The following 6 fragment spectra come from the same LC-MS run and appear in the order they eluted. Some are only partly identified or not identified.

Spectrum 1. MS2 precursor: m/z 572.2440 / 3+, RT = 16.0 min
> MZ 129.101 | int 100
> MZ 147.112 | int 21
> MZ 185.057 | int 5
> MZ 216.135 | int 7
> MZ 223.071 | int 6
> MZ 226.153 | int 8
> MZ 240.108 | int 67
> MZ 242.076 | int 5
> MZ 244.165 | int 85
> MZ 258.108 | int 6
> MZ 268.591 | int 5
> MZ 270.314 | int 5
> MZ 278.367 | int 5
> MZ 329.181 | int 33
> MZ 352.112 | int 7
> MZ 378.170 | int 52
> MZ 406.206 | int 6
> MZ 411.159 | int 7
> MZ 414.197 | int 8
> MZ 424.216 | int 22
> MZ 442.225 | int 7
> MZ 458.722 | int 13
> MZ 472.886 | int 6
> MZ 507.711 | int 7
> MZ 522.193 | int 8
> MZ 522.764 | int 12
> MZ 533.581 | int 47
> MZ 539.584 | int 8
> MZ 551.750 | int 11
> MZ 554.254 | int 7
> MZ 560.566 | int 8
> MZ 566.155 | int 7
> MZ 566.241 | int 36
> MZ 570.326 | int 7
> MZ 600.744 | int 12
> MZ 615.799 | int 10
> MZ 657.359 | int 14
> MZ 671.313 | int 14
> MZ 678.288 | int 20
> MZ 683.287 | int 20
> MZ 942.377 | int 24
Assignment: EQEKGEGSDSKES[Phospho]PK 98%
Monoisotopic mass: 1713.7095 Da; Source protein: La-related protein 1 (LARP1, Q6PKG0)
Assigned peaks: 147.11 -> y1, 244.17 -> y2, 411.16 -> y3, 378.17 -> y6²⁺, 507.71 -> y9²⁺, 600.74 -> y11²⁺, 258.11 -> b2, 129.10 -> y1-H2O, 226.15 -> y2-H2O, 442.23 -> y4-H3PO4, 522.19 -> y4-H2O, 570.33 -> y5-H3PO4, 657.36 -> y6-H3PO4, 329.18 -> y6-H3PO4²⁺, 458.72 -> y9-H3PO4²⁺, 551.75 -> y11-H3PO4²⁺, 615.80 -> y12-H3PO4²⁺, 554.25 -> b5-H2O, 683.29 -> b6-H2O, 942.38 -> b9-H2O, 539.58 -> parent-H3PO4³⁺, 566.24 -> parent-H2O³⁺, 216.14 -> int(SK)

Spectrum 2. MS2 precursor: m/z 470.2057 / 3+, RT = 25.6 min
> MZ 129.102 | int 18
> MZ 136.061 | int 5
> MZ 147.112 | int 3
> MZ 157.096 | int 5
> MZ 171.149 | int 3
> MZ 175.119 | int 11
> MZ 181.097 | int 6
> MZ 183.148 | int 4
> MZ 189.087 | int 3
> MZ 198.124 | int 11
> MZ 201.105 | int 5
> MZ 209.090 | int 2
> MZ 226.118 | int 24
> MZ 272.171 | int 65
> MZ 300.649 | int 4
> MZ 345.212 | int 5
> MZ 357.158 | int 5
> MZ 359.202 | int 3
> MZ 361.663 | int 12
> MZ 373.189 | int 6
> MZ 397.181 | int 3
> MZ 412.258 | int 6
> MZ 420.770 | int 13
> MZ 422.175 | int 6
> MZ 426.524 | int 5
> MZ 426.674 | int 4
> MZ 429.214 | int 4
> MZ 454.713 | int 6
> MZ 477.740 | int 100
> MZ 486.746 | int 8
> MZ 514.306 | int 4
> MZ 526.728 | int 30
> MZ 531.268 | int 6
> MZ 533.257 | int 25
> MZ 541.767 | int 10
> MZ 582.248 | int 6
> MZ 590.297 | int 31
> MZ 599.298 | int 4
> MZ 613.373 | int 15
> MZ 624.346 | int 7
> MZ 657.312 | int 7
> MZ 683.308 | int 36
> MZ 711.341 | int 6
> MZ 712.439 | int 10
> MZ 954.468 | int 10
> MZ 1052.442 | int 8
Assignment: MPQPS[Phospho]SGRESPR 45%; MPQPSSGRES[Phospho]PR 35%; MPQPSS[Phospho]GRESPR 20%
Positional isomers that this scan does not fully resolve.
Source protein: NADH dehydrogenase [ubiquinone] flavoprotein 3, mitochondrial (NDUFV3, P56181)
Assigned peaks (first sequence): 175.12 -> y1, 272.17 -> y2, 359.20 -> y3, 1052.44 -> y9, 526.73 -> y9²⁺, 426.52 -> y11³⁺, 357.16 -> b3, 429.21 -> y8-H3PO4²⁺, 954.47 -> y9-H3PO4, 477.74 -> y9-H3PO4²⁺, 541.77 -> y10-H3PO4²⁺, 582.25 -> y10-NH3²⁺, 590.30 -> y11-H3PO4²⁺, 201.11 -> a2, 198.12 -> int(PQ-CO), 226.12 -> int(PQ)

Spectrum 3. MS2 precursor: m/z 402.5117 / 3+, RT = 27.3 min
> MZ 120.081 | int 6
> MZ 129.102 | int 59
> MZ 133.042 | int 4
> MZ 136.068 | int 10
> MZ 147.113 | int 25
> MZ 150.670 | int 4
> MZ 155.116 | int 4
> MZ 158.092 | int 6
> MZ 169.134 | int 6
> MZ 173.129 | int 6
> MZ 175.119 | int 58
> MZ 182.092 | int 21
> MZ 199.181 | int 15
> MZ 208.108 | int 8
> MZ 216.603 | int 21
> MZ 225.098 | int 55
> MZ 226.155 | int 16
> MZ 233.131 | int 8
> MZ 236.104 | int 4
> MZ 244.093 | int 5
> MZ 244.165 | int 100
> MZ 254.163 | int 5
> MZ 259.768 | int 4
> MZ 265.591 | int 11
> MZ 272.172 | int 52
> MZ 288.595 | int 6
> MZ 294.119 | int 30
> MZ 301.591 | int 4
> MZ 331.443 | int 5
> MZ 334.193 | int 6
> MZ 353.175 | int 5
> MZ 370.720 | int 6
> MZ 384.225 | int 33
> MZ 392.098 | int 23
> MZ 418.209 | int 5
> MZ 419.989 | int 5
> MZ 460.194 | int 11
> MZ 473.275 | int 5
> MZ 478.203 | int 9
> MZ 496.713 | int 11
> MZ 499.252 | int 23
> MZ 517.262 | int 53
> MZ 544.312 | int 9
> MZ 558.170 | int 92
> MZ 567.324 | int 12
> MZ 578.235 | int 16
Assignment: SHS[Phospho]PSIDGTPK 98%
Monoisotopic mass: 1204.5125 Da; Source protein: Poly(A) polymerase gamma (PAPOLG, Q9BWT3)
Assigned peaks: 147.11 -> y1, 244.17 -> y2, 517.26 -> y5, 225.10 -> b2, 392.10 -> b3, 288.60 -> b5²⁺, 129.10 -> y1-H2O, 226.16 -> y2-H2O, 384.23 -> y4-H2O, 499.25 -> y5-H2O, 294.12 -> b3-H3PO4, 478.20 -> b5-H3PO4, 558.17 -> b5-H2O

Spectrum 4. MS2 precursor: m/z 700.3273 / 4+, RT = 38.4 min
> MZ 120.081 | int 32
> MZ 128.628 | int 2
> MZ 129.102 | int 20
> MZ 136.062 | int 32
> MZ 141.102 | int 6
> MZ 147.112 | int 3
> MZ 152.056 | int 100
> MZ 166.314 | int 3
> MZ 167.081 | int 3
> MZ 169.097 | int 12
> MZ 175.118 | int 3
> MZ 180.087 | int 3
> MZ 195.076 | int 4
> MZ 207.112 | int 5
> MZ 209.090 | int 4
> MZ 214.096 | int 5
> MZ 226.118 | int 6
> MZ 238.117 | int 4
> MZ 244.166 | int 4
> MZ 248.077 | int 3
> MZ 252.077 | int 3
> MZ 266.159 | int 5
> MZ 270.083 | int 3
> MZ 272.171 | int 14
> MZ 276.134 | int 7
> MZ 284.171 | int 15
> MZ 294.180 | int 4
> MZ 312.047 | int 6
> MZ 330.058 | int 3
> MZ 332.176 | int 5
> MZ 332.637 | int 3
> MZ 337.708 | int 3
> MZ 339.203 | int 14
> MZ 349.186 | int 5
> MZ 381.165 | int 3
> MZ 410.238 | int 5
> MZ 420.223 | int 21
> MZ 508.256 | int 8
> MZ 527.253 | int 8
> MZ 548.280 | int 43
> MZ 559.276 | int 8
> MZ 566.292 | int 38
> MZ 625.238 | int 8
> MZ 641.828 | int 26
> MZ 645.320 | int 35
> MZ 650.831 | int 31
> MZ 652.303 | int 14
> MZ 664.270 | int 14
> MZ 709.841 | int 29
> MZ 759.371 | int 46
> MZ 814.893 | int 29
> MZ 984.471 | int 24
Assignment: SS[Phospho]PIAQPASSFQVETASQGHSISHHK 60%; S[Phospho]SPIAQPASSFQVETASQGHSISHHK 30%
Positional isomers that this scan does not fully resolve.
Source protein: 5'-3' exoribonuclease 1 (XRN1, Q8IZH2)
Assigned peaks (first sequence): 147.11 -> y1, 284.17 -> y2, 508.26 -> y4, 559.28 -> y10²⁺, 645.32 -> y12²⁺, 709.84 -> y13²⁺, 759.37 -> y14²⁺, 664.27 -> b6, 129.10 -> y1-H2O, 266.16 -> y2-H2O, 814.89 -> y15-NH3²⁺, 566.29 -> b6-H3PO4, 410.24 -> int(PIAQ), 120.08 -> imm. F

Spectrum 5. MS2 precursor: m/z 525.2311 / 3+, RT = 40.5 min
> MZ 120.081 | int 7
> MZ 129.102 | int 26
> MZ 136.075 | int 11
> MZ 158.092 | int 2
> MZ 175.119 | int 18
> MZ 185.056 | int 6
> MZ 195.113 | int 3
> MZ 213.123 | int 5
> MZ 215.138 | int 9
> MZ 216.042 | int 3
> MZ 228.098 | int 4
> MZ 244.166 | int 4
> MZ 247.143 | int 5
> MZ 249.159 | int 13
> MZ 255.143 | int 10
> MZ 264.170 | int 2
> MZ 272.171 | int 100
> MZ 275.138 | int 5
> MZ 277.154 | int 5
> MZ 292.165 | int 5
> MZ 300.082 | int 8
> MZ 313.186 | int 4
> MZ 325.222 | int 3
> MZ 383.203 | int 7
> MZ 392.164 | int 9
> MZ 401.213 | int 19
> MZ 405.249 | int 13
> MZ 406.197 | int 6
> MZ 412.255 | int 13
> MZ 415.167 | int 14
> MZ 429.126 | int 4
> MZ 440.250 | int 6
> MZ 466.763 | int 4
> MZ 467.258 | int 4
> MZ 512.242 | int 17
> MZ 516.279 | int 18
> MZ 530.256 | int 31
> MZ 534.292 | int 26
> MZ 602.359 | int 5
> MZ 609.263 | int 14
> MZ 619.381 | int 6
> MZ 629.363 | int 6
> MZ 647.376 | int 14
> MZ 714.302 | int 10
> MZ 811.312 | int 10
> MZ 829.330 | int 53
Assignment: KYIEIDS[Phospho]DEEPR 99%
Monoisotopic mass: 1572.6709 Da; Source protein: Protein SDA1 homolog (SDAD1, Q9NVU7)
Assigned peaks: 175.12 -> y1, 272.17 -> y2, 401.21 -> y3, 530.26 -> y4, 292.17 -> b2, 405.25 -> b3, 534.29 -> b4, 647.38 -> b5, 158.09 -> y1-NH3, 255.14 -> y2-NH3, 383.20 -> y3-H2O, 512.24 -> y4-H2O, 714.30 -> y6-H3PO4, 829.33 -> y7-H3PO4, 415.17 -> y7-H3PO4²⁺, 275.14 -> b2-NH3, 516.28 -> b4-H2O, 629.36 -> b5-H2O, 264.17 -> a2, 619.38 -> a5, 249.16 -> int(YI-CO), 277.15 -> int(YI), 406.20 -> int(YIE), 136.08 -> imm. Y

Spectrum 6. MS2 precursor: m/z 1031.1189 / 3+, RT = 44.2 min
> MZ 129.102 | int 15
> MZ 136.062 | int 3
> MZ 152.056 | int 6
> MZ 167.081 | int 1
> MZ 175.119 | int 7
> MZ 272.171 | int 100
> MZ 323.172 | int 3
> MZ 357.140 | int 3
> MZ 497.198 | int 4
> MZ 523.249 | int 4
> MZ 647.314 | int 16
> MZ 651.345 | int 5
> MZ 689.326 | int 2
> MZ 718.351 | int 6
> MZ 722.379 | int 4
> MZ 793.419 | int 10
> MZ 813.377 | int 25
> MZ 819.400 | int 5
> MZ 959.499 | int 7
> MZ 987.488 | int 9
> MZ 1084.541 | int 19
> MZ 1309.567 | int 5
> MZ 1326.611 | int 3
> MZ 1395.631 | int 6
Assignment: AAKPGPAEAPS[Phospho]PTAS[Phospho]PSGDASPPATAPYDPR 55%; AAKPGPAEAPS[Phospho]PTASPSGDAS[Phospho]PPATAPYDPR 25%; something unlisted 20%
Positional isomers that this scan does not fully resolve.
Assigned peaks (first sequence): 175.12 -> y1, 272.17 -> y2, 647.31 -> y5, 718.35 -> y6, 819.40 -> y7, 987.49 -> y9, 1084.54 -> y10, 722.38 -> b8, 793.42 -> b9, 1326.61 -> b14, 959.50 -> b11-H3PO4, 1395.63 -> b15-H3PO4, 323.17 -> int(PGPA), 357.14 -> int(PSGD), 523.25 -> int(PGPAEA)

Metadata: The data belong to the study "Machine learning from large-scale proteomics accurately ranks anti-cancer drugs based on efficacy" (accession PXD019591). The sample under study is from Homo sapiens. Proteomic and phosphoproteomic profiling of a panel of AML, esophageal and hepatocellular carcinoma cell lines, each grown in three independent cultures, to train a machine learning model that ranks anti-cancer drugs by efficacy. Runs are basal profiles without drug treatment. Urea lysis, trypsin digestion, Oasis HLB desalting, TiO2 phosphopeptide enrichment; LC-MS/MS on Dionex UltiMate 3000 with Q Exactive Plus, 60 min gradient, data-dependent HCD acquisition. Conditions of this sample: material: cancer cell line. Digestion: trypsin. Note that the instrument was Q Exactive Plus.